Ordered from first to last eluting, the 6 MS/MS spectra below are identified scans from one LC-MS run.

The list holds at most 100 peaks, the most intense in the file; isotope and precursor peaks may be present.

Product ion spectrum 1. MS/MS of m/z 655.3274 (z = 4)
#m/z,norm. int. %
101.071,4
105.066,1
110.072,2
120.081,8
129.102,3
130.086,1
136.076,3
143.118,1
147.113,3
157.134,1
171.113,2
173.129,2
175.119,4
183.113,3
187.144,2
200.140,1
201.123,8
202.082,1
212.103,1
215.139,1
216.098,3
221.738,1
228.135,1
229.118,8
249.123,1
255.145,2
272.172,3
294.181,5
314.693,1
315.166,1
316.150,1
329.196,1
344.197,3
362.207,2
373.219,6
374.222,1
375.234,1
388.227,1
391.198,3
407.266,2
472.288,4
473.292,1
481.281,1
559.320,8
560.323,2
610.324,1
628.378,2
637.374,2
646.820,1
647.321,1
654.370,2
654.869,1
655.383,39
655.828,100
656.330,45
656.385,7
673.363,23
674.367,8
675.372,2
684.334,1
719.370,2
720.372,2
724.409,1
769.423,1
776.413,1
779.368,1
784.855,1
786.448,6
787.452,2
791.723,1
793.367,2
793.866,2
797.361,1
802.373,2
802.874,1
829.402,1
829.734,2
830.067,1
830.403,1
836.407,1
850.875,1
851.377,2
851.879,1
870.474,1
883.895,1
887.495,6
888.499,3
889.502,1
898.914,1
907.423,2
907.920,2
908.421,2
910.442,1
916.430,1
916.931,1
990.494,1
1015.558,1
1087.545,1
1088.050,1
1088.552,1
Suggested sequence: IDSQTNSSHLKDEFQTLNSVTPR at M+1
Probability correct: 90%
Annotated peaks:
imm. Q	101.071
imm. H	110.072
imm. F	120.081
y1	175.119
internal-TL-CO	187.144
a2	201.123
internal-NS	202.082
internal-TL	215.139
internal-SQ	216.098
y4-NH3++	228.135
b2	229.118
y2-NH3	255.145
y2	272.172
internal-LNS	315.166
b3	316.150
y3	373.219
y3 isotope	374.222
y4	472.288
y4 isotope	473.292
y5	559.320
y5 isotope	560.323
y6	673.363
y6 isotope	674.367
y6 2nd isotope	675.372
y7-NH3	769.423
y7	786.448
y7 isotope	787.452
b14-NH3++	793.367
b14-NH3++ isotope	793.866
y8-NH3	870.474
y8	887.495
y8 isotope	888.499
y8 2nd isotope	889.502
b16-H2O++	907.423
b16-H2O++ isotope	907.920
b16-H2O++ 2nd isotope	908.421
b16++	916.430
b16++ isotope	916.931
y9	1015.558
y19++	1087.545
y19++ isotope	1088.050
y19++ 2nd isotope	1088.552

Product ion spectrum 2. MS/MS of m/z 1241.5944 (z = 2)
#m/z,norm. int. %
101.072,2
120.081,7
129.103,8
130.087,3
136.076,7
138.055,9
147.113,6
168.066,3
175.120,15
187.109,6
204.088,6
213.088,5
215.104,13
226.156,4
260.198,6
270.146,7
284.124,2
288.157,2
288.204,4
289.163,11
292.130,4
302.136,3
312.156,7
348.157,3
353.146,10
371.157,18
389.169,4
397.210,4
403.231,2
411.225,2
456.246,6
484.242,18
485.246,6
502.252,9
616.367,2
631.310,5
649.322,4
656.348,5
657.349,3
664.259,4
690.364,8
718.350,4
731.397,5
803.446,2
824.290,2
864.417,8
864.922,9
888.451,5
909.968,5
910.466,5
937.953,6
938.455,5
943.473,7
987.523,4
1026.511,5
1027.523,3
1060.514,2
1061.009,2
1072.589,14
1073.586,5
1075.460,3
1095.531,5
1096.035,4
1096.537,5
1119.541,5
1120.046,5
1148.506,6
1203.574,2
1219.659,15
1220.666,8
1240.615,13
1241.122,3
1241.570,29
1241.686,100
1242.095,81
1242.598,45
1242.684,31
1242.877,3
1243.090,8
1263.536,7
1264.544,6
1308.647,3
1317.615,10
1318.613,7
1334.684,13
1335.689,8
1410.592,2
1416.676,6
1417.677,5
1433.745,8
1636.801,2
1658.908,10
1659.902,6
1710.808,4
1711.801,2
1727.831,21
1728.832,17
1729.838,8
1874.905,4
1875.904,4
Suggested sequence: AGYAGEDC[+57.0215]PKVDFPTAIGMVVER
Probability correct: 99%
Annotated peaks:
a2	101.072
imm. F	120.081
imm. Y	136.076
y1	175.120
internal-PTA	270.146
b3	292.130
y3	403.231
b7	664.259
y6	690.364
y7	803.446
b8	824.290
y16++	909.968
y16++ isotope	910.466
y19++	1060.514
y19++ isotope	1061.009
y10	1072.589
y10 isotope	1073.586
b11	1148.506
y11	1219.659
y11 isotope	1220.666
b12	1263.536
b12 isotope	1264.544
y12	1334.684
y12 isotope	1335.689
b13	1410.592
y13	1433.745
y15	1658.908
y15 isotope	1659.902

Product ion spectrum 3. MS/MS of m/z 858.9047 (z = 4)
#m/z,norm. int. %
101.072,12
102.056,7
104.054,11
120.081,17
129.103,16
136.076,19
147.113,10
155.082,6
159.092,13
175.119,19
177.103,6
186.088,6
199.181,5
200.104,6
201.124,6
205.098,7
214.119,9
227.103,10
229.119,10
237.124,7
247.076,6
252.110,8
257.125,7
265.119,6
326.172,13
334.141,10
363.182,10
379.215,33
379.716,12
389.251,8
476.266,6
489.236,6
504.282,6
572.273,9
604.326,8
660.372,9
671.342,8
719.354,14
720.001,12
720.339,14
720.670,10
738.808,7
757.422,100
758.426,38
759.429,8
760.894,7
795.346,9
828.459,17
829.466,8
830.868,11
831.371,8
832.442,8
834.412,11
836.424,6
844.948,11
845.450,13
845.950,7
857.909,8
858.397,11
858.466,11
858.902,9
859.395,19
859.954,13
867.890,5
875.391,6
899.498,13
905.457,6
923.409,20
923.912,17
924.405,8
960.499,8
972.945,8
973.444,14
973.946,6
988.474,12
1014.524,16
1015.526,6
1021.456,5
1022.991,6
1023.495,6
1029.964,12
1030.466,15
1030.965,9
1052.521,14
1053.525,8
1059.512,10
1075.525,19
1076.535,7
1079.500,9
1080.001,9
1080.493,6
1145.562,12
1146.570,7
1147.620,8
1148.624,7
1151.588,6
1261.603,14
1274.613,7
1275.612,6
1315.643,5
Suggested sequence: NHEEEMKEFSSQLAGQVNVEMDAAPGVDLTR at M+1
Probability correct: 90%
Annotated peaks:
imm. Q	101.072
imm. E	102.056
imm. M	104.054
imm. F	120.081
internal-PG	155.082
y1	175.119
internal-GQ	186.088
internal-VE-CO	201.124
internal-VN	214.119
internal-VE	229.119
internal-MD	247.076
b2	252.110
internal-AGQ	257.125
y7++	379.215
y7++ isotope	379.716
y3	389.251
y4	504.282
y6	660.372
b19+++	720.001
b19+++ isotope	720.339
b19+++ 2nd isotope	720.670
b12++	738.808
y7	757.422
y7 isotope	758.426
y7 2nd isotope	759.429
b13++	795.346
y8	828.459
y8 isotope	829.466
b14++	830.868
b14++ isotope	831.371
y9	899.498
b16++	923.409
b16++ isotope	923.912
b16++ 2nd isotope	924.405
b17++	972.945
b17++ isotope	973.444
b17++ 2nd isotope	973.946
y10	1014.524
y10 isotope	1015.526
b18-NH3++	1021.456
b18++	1029.964
b18++ isotope	1030.466
b18++ 2nd isotope	1030.965
b19++	1079.500
b19++ isotope	1080.001
b19++ 2nd isotope	1080.493
y11	1145.562
y11 isotope	1146.570
y12	1274.613
y12 isotope	1275.612

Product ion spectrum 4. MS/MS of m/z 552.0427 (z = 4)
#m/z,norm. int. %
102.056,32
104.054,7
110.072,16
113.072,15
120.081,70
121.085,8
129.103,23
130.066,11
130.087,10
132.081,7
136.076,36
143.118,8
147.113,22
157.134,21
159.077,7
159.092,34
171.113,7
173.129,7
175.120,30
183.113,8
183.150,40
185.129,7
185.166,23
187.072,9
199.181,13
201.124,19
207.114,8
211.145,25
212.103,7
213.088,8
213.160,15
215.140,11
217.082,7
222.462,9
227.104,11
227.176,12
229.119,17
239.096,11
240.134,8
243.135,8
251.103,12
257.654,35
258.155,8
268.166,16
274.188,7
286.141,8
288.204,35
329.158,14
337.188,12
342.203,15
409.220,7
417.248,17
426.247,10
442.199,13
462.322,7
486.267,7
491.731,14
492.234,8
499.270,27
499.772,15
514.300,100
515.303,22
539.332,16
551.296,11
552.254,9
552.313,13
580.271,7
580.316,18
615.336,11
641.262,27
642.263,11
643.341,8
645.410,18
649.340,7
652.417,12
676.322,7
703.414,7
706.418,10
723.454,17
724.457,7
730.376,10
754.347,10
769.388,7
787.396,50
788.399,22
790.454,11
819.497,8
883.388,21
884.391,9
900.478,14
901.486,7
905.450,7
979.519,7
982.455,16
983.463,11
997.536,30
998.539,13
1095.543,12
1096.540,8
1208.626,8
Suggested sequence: M[+15.9949]KDSYIEVLLPLGSEPELR
Probability correct: 99%
Annotated peaks:
imm. E	102.056
imm. M	104.054
imm. Y	136.076
y1	175.120
y4++	257.654
y4++ isotope	258.155
internal-PLG	268.166
y2	288.204
internal-IEV	342.203
y3	417.248
b7++	442.199
b8++	491.731
b8++ isotope	492.234
y9++	499.270
y9++ isotope	499.772
y4	514.300
y4 isotope	515.303
b5	641.262
b5 isotope	642.263
y5	643.341
y6	730.376
b6	754.347
y7-H2O	769.388
y7	787.396
y7 isotope	788.399
b7	883.388
b7 isotope	884.391
y8	900.478
y8 isotope	901.486
y9-H2O	979.519
b8	982.455
b8 isotope	983.463
y9	997.536
y9 isotope	998.539
b9	1095.543
b9 isotope	1096.540
b10	1208.626

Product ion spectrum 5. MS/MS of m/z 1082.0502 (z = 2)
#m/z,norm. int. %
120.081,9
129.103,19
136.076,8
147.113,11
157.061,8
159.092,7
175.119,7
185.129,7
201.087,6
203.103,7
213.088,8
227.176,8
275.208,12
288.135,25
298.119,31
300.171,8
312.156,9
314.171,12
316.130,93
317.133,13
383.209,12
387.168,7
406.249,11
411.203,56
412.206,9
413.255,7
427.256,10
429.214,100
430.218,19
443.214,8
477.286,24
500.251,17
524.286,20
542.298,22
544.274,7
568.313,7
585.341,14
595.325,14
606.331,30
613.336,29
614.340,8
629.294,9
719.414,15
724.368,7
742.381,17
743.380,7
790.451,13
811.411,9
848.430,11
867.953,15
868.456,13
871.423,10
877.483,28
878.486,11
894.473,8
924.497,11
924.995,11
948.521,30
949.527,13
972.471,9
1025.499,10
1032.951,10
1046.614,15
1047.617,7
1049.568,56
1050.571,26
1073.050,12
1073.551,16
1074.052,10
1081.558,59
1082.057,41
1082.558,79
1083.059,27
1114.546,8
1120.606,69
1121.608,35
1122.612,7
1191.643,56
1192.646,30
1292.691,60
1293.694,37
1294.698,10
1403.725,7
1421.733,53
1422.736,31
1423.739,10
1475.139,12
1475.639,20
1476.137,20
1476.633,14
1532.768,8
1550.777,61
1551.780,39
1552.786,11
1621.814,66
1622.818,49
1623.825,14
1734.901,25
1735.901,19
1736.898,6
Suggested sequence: EWLLAEETAATASAIEAMKK
Probability correct: 99%
Annotated peaks:
y1-H2O	129.103
y1	147.113
imm. W	159.092
internal-LA	185.129
internal-AE	201.087
internal-LL	227.176
y2	275.208
a2	288.135
b2-H2O	298.119
internal-WL	300.171
internal-LAE	314.171
b2	316.130
b2 isotope	317.133
y3	406.249
b3-H2O	411.203
b3-H2O isotope	412.206
internal-WLL	413.255
internal-LLAE	427.256
b3	429.214
b3 isotope	430.218
internal-LAEE	443.214
y4	477.286
b4-H2O	524.286
b4	542.298
a5	585.341
b5-H2O	595.325
y5	606.331
b5	613.336
b5 isotope	614.340
y6	719.414
b6-H2O	724.368
b6	742.381
b6 isotope	743.380
y7	790.451
y16++	811.411
y17++	867.953
y17++ isotope	868.456
b7	871.423
y8	877.483
y8 isotope	878.486
y18++	924.497
y18++ isotope	924.995
y9	948.521
y9 isotope	949.527
b8	972.471
b9-H2O	1025.499
y10	1049.568
y10 isotope	1050.571
prec-H2O++	1073.050
prec-H2O++ isotope	1073.551
prec-H2O++ 2nd isotope	1074.052
prec++	1082.057
prec++ isotope	1082.558
prec++ 2nd isotope	1083.059
b10	1114.546
y11	1120.606
y11 isotope	1121.608
y11 2nd isotope	1122.612
y12	1191.643
y12 isotope	1192.646
y13	1292.691
y13 isotope	1293.694
y13 2nd isotope	1294.698
y14-H2O	1403.725
y14	1421.733
y14 isotope	1422.736
y14 2nd isotope	1423.739
y15-H2O	1532.768
y15	1550.777
y15 isotope	1551.780
y15 2nd isotope	1552.786
y16	1621.814
y16 isotope	1622.818
y16 2nd isotope	1623.825
y17	1734.901
y17 isotope	1735.901
y17 2nd isotope	1736.898

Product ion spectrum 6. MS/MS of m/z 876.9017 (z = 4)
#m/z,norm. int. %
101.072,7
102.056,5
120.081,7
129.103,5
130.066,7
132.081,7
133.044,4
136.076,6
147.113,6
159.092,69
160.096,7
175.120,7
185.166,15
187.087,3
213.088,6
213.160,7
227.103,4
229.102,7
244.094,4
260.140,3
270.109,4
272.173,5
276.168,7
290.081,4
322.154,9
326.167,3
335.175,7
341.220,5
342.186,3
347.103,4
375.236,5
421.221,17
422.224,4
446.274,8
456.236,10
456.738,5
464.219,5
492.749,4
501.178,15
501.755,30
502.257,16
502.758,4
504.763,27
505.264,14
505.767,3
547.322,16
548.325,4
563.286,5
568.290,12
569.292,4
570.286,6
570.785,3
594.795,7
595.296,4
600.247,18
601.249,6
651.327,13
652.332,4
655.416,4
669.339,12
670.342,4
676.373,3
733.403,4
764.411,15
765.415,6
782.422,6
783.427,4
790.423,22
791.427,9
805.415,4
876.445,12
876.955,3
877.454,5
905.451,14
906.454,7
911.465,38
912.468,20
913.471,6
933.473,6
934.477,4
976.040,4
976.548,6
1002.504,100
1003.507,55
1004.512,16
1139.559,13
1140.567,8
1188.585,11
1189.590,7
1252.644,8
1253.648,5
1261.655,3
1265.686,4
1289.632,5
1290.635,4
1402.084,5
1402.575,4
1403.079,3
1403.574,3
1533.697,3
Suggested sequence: [+42.0106]-SGHVFTIEPMIC[+57.0215]EGGWQDETWPDGWTAVTR
Probability correct: 90%
Annotated peaks:
imm. Q	101.072
a1	102.056
imm. F	120.081
imm. C(cam)	133.044
imm. W	159.092
imm. W isotope	160.096
y1	175.120
internal-PD	213.088
internal-EP	227.103
internal-PM	229.102
internal-QD	244.094
internal-PDG	270.109
y2	276.168
internal-C[+57.0215]E	290.081
internal-PMI	342.186
internal-C[+57.0215]EG	347.103
y3	375.236
y4	446.274
y9-H2O++	492.749
y9++	501.755
y9++ isotope	502.257
y9++ 2nd isotope	502.758
y5	547.322
y5 isotope	548.325
y10++	594.795
y10++ isotope	595.296
y6	733.403
y7	790.423
y7 isotope	791.427
y8	905.451
y8 isotope	906.454
y9	1002.504
y9 isotope	1003.507
y9 2nd isotope	1004.512
y10	1188.585
y10 isotope	1189.590
y11	1289.632
y11 isotope	1290.635
y13	1533.697

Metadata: The sample analysed here came from Homo sapiens. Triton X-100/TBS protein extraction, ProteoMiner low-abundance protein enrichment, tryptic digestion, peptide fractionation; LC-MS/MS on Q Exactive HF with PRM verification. Sample conditions: material: bladder tissue; method: LC-MS/MS, Q Exactive HF. The protease here was trypsin. Tandem mass spectra were obtained by HCD.